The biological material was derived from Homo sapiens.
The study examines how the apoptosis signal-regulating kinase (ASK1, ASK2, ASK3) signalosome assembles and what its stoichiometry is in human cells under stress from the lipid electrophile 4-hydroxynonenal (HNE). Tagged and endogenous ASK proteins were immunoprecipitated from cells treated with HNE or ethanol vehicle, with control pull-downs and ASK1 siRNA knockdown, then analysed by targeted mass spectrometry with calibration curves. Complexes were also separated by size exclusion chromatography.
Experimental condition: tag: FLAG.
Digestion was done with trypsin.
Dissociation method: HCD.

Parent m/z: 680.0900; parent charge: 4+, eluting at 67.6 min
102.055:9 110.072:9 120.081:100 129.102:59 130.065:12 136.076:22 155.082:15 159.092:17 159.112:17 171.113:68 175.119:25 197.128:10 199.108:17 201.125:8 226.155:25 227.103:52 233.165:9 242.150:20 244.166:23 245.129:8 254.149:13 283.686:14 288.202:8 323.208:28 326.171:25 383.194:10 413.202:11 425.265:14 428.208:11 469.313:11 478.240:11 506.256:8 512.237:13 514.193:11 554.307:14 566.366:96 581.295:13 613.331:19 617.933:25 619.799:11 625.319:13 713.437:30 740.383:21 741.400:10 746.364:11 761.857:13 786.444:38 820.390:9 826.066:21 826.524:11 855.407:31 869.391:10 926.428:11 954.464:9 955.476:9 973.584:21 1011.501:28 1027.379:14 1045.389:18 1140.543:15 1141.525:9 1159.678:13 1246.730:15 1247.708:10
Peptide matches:
#1 IGAPGVEEIKSNSFFEGVDWEHIR with an M+1 precursor (prob. 55%)
#2 IGAPGVEEIKSN[+0.9840]SFFEGVDWEHIR (prob. 35%)
Deamidation and a 13C precursor both add about 1 Da.
Identified fragments under the best match:
mz,ion
120.081,immonium F
171.113,b2+
855.407,y6+
1011.501,y8+
175.119,y1+
740.383,y5+
242.150,b3+
159.092,immonium W
1140.543,y9+
425.265,y3+
554.307,y4+
625.319,int. PGVEEI
254.149,int. PGV
512.237,int. PGVEE
428.208,y6++
383.194,int. PGVE
102.055,immonium E
110.072,immonium H
506.256,y8++
288.202,y2+